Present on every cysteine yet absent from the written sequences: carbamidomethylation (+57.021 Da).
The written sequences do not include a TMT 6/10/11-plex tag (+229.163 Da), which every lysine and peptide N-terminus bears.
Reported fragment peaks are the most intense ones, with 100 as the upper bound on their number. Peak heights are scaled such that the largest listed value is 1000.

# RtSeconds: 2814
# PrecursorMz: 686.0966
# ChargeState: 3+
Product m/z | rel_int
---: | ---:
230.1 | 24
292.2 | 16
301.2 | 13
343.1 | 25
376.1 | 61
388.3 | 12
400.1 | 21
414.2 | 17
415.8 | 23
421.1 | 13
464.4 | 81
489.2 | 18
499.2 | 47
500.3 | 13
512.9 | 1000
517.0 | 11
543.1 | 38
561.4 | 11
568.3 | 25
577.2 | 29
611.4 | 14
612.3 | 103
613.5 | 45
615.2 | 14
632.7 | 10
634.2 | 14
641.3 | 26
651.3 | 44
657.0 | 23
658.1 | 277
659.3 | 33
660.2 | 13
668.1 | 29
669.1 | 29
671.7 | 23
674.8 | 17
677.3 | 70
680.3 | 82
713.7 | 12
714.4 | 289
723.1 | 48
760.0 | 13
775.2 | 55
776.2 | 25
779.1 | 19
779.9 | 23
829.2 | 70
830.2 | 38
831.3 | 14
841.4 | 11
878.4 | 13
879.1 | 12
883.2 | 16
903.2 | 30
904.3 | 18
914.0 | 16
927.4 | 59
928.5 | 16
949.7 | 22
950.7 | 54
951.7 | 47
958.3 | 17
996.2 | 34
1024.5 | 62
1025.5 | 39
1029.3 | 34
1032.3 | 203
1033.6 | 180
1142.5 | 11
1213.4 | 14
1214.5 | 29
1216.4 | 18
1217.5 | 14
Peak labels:
376.1  y1
415.8  y3 2+
927.4  y4
464.4  y4 2+
1024.5  y5
512.9  y5 2+
577.2  y6 2+
641.3  y7 2+
400.1  b2
499.2  b3
612.3  b4
775.2  b5
903.2  b6
1032.3  b7
714.4  y8-NH3 2+ or y8-H2O 2+
680.3  precursor-H2O 3+
500.3  b3 13C
776.2  b5 13C
904.3  b6 13C
928.5  y4 13C
1025.5  y5 13C
ID: AVVIYQEPPPKK, probability 99%
Monoisotopic mass: 2055.2701 Da | Mass error: -1.0 ppm | Intensity explained: 58% | Backbone bonds with an ion: 9 of 11 | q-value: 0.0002 | Protein: Long-chain-fatty-acid--CoA ligase ACSBG1 (Acsbg1, Q99PU5)

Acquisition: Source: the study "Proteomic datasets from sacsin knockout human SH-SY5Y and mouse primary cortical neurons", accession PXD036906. Sample: Mus musculus. The digestion used trypsin. Note that fragmentation was by CID. Fragment masses are of low resolution, good to about 0.5 m/z.